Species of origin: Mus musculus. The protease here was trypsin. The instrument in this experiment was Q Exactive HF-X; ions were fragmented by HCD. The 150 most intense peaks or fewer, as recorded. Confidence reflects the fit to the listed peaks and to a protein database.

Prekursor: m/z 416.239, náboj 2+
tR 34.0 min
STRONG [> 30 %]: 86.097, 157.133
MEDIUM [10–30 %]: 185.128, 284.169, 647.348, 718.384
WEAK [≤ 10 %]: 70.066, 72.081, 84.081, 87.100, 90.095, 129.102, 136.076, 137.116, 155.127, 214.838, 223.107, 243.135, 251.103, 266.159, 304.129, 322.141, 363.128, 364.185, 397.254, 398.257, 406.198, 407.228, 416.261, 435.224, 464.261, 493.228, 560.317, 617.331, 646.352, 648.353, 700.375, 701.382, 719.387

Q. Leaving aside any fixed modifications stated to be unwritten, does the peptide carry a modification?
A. Yes; a heavy SILAC label on K7.

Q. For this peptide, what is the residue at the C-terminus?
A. K, that is, lysine.

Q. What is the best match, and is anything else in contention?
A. LASYLEK(+8)
Posterior probability: 99%

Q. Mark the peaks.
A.
155.13 → y1+
284.17 → y2+
397.25 → y3+
560.32 → y4+
647.35 → y5+
718.38 → y6+
185.13 → b2+
435.22 → b4+
137.12 → y1-H2O+
266.16 → y2-H2O+
700.38 → y6-H2O+
157.13 → a2+
407.23 → a4+
223.11 → int SY-CO
243.14 → int LE
251.10 → int SY
304.13 → int ASY-H2O
322.14 → int ASY
364.19 → int SYL
406.20 → int YLE
493.23 → int SYLE
86.10 → immonium L/I
136.08 → immonium Y
87.10 → immonium L/I iso1
398.26 → y3+ iso1
648.35 → y5+ iso1
701.38 → y6-H2O+ iso1
719.39 → y6+ iso1

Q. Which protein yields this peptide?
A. Keratin, type I cuticular Ha5 (Krt35, Q497I4), residues 108 to 114.

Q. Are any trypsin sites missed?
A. No, none.

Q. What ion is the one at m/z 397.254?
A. The peak at m/z 397.254 is y3+: the last 3 residues (LEK), charge 1+.